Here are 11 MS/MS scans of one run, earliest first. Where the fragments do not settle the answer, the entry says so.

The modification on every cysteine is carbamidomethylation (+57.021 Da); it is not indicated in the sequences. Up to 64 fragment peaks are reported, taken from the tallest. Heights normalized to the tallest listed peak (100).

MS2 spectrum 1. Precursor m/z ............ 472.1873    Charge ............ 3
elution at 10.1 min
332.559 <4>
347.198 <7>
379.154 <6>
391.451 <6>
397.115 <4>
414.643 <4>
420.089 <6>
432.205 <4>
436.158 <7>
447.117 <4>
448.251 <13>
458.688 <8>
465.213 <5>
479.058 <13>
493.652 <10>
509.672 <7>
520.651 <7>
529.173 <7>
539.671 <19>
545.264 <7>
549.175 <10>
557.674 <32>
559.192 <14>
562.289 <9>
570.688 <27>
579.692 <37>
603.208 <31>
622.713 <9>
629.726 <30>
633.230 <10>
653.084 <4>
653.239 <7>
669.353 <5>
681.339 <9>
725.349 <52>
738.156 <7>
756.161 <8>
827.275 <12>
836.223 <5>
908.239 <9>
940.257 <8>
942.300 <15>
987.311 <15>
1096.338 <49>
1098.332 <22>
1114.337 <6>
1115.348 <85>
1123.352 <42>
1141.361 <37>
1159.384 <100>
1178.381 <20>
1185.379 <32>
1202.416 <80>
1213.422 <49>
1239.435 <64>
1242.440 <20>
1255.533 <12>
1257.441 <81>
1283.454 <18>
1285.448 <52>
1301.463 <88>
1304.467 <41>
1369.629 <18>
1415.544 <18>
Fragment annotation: y3 at 347.20, y4 at 448.25, y5-NH3 at 545.26, y5 at 562.29, y6 at 725.35, y10-NH3 at 1185.38, y10 at 1202.42, y11-H2O at 1283.45, y11 at 1301.46
Proposed peptides:
1) IVGDDHYNTATR and an iron(III) ion in place of three protons (+52.911 Da), position not fixed by the fragments - 0.90

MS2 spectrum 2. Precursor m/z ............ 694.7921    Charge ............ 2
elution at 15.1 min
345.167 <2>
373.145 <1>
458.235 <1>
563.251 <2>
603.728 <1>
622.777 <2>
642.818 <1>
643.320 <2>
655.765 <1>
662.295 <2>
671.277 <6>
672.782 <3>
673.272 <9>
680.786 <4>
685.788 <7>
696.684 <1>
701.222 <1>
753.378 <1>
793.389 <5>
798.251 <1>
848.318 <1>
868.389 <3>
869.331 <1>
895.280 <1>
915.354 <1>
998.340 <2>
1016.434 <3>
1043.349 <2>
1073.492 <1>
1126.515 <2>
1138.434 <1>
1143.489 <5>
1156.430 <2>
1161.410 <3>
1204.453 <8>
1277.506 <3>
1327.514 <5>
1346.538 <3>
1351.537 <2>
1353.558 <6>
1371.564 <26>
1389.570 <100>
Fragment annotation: y6-NH3++ at 345.17, prec-H2O++ at 685.79, y7 at 793.39, y11 at 1204.45
Proposed peptides:
1) IASGDVSTEEISK with an iron(III) ion in place of three protons (+52.911 Da); the site is not settled - 0.40

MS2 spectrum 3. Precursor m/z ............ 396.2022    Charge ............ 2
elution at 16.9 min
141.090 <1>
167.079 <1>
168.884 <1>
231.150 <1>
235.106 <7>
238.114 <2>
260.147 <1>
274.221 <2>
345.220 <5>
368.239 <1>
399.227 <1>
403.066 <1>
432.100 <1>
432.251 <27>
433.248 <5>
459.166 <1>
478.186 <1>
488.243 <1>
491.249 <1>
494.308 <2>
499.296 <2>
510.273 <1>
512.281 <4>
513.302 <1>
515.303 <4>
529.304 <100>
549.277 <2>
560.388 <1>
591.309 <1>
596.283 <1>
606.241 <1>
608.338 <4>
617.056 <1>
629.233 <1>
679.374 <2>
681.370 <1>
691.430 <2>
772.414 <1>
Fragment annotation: a2 at 235.11, y3 at 345.22, y4 at 432.25, y5-NH3 at 512.28, y5 at 529.30
Proposed peptides:
1) DFPSAVR - 0.75

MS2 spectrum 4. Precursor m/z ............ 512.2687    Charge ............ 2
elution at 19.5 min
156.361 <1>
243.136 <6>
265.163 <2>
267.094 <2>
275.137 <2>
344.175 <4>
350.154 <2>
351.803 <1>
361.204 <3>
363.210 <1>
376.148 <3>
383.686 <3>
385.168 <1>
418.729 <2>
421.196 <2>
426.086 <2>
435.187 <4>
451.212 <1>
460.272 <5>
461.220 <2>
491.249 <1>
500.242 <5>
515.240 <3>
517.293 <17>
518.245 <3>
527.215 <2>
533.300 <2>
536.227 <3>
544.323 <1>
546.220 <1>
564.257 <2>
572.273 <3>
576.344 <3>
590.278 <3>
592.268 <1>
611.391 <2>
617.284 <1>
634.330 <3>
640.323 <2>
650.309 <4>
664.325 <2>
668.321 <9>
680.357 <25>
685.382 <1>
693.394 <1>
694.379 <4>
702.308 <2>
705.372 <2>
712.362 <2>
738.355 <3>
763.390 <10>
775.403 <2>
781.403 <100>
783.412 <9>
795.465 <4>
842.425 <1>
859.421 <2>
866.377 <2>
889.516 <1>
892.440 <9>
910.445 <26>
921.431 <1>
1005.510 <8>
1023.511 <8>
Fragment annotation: b2 at 243.14, b3 at 344.18, y3 at 361.20, y4 at 460.27, y5 at 517.29, b5 at 564.26, y6 at 680.36, y7-H2O at 763.39, y7 at 781.40, b8-H2O at 859.42, y8-H2O at 892.44, y8 at 910.45
Proposed peptides:
1) LETYGVDVK - 0.99

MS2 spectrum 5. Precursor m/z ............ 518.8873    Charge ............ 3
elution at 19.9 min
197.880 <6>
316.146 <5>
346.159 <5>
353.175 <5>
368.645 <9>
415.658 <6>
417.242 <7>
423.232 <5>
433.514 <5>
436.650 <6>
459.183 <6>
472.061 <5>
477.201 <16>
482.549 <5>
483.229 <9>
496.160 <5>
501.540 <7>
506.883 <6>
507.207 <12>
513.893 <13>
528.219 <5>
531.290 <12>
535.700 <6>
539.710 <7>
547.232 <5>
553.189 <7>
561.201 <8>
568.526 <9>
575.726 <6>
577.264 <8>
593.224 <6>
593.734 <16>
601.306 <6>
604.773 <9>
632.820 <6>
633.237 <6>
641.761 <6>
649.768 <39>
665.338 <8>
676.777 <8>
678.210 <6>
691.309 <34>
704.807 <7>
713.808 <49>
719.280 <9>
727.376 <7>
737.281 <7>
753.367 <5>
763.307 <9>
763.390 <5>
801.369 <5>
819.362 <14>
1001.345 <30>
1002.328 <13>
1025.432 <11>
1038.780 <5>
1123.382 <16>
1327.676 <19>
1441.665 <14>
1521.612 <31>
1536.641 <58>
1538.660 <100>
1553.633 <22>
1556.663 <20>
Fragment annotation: y5++ at 346.16, b3-NH3 at 353.18, y3 at 417.24, b4-H2O at 423.23, y10+++ at 433.51, y4 at 531.29, y9++ at 593.22, y10++ at 649.77, y5 at 691.31, y11-H2O++ at 704.81, y11++ at 713.81, y6-H2O at 801.37, y6 at 819.36, y7 at 1001.35
Proposed peptides:
1) QQLAIEQCNIER, carrying an iron(III) ion in place of three protons (+52.911 Da) at an undetermined site - 0.90

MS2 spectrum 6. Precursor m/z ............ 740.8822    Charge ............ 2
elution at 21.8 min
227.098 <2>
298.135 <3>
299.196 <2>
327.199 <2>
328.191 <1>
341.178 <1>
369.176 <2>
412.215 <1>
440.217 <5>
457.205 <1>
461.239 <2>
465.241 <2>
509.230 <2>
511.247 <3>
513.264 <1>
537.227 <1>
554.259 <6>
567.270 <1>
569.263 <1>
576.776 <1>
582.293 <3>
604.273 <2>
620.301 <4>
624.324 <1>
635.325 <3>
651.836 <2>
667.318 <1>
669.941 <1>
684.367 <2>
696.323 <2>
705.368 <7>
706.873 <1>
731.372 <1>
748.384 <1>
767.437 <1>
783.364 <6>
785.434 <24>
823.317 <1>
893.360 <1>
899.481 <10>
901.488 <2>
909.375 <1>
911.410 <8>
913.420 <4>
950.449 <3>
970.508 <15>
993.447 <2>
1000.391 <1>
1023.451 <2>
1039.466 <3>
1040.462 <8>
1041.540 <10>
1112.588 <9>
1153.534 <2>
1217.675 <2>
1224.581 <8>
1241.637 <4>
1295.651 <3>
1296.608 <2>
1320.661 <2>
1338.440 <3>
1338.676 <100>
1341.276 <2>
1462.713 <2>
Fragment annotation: internal APE at 298.14, a4 at 341.18, b4 at 369.18, a5 at 412.22, b5 at 440.22, b6 at 511.25, b7 at 582.29, b8 at 696.32, y14++ at 705.37, y7-H2O at 767.44, y7 at 785.43, y8 at 899.48, y9 at 970.51, b11 at 993.45, y10 at 1041.54, y11 at 1112.59, y12-NH3 at 1224.58, y12 at 1241.64, y13-H2O at 1320.66, y13 at 1338.68
Proposed peptides:
1) AAPEAAANPEAVIEK - 0.99

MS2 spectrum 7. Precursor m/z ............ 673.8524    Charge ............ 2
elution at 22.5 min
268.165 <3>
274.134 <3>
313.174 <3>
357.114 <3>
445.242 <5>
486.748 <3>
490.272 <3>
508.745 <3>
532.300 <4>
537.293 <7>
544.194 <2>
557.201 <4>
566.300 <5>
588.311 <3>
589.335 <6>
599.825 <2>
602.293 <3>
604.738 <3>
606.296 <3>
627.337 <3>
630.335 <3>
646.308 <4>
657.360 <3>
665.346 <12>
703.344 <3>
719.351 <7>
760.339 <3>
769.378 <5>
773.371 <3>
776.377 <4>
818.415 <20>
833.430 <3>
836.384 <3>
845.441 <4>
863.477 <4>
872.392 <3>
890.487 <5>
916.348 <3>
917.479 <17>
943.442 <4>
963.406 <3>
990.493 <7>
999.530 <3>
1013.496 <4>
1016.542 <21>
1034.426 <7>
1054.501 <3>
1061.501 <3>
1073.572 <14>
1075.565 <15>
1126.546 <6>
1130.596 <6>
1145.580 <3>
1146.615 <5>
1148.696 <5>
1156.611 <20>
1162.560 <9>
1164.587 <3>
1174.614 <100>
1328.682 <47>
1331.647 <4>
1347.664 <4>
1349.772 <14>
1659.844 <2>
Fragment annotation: b11++ at 537.29, b13-H2O++ at 627.34, prec-NH3++ at 665.35, b7 at 719.35, b8 at 818.42, b9 at 917.48, b10-NH3 at 999.53, b10 at 1016.54, b11 at 1073.57, y12-NH3 at 1145.58, b12-H2O at 1156.61, b12 at 1174.61
Proposed peptides:
1) ALQDGPHVVVGTPG - 0.65

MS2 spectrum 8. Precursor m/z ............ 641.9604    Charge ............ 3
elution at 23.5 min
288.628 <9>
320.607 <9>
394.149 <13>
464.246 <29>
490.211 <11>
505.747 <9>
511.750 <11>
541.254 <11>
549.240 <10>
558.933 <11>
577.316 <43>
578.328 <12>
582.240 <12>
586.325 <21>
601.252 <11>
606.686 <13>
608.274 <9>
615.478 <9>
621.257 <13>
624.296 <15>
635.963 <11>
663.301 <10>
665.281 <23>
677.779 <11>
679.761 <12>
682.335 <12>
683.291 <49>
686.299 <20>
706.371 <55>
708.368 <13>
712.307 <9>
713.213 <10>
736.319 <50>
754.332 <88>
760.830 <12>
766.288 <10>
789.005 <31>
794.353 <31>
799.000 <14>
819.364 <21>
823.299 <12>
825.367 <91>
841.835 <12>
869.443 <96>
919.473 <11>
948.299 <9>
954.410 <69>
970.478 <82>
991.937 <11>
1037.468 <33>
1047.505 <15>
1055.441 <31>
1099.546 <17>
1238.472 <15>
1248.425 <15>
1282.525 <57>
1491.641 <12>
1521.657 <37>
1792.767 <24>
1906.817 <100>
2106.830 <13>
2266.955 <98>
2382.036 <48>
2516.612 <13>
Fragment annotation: y4 at 464.25, y9-H2O++ at 541.25, b5 at 582.24, prec-H2O+++ at 635.96, b6-H2O at 665.28, b6 at 683.29, y6 at 706.37, b7-H2O at 736.32, b7 at 754.33, b8 at 825.37, y7 at 869.44, b9 at 954.41, y8 at 970.48, y16-H2O at 1792.77
Proposed peptides:
1) IHDDTTAAETYELYGPK - 0.90

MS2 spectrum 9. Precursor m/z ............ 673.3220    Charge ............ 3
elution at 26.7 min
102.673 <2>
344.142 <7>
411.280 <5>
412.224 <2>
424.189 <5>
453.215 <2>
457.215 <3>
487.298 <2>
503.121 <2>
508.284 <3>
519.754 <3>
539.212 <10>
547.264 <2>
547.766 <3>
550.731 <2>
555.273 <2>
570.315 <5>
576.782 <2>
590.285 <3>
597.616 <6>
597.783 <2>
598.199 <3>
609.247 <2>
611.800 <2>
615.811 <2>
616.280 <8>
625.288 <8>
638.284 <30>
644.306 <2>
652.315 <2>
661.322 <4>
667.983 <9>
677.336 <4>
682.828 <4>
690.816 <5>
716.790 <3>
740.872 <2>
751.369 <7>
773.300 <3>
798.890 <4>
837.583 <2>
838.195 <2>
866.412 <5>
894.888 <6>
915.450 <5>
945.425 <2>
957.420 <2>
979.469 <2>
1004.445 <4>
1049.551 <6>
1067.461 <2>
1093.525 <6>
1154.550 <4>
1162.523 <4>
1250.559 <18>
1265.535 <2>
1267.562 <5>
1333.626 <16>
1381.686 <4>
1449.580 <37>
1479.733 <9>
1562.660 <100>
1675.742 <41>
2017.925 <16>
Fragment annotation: y4 at 424.19, y5 at 539.21, b12++ at 547.26, y12++ at 576.78, b6 at 609.25, b14-H2O++ at 625.29, y6 at 638.28, y7 at 751.37, b10 at 979.47, b12 at 1093.53, b13-H2O at 1162.52, b14 at 1267.56, b16 at 1479.73
Proposed peptides:
1) AGVEDHGSLIGGSSIVDPNGH - 0.90

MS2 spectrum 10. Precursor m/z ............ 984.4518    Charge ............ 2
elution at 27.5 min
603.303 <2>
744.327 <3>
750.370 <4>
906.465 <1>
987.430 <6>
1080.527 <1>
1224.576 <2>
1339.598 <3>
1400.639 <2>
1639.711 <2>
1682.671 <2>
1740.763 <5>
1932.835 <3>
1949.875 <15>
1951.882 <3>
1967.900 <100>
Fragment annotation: y6 at 603.30, b6 at 744.33, y7 at 750.37, y9 at 906.47, y11 at 1080.53, y13 at 1224.58, y14 at 1339.60, y16 at 1639.71, y17 at 1740.76, prec at 1967.90
Proposed peptides:
1) LNTNWDGSSSGVFTNSPGK - 0.90

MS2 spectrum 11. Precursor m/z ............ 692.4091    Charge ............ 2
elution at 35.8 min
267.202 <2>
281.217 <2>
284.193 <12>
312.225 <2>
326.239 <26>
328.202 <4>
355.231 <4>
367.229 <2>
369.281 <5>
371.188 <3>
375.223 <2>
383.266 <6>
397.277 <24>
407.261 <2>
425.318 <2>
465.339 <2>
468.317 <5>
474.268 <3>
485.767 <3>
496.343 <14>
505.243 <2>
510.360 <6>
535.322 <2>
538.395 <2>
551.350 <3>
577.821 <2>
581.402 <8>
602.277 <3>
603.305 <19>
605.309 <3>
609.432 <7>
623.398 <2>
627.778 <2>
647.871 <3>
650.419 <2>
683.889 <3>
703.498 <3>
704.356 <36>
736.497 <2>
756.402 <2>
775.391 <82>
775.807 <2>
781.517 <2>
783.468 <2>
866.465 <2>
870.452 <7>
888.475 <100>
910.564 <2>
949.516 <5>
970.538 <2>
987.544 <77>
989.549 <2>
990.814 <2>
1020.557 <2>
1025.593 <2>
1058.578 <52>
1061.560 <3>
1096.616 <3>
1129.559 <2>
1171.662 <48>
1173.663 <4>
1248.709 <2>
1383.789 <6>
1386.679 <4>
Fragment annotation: internal VLA at 284.19, b3 at 326.24, y3-NH3 at 328.20, internal AVLA at 355.23, internal VLAV at 383.27, b4 at 397.28, y4 at 474.27, y9-NH3++ at 485.77, b5 at 496.34, y11-NH3++ at 577.82, y5 at 603.31, b6 at 609.43, prec-NH3++ at 683.89, y6 at 704.36, y7 at 775.39, b8 at 781.52, y8-H2O at 870.45, y8 at 888.48, b9 at 910.56, y9 at 987.54, y10 at 1058.58, b11 at 1096.62, y11 at 1171.66
Proposed peptides:
1) IVLAVLATEEGLR - 0.99

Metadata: Species sampled: Periconia digitata. Sample details: strain: Y3 (CNCM I-4278); material: mycelium. Protease: trypsin. MS used: timsTOF Pro.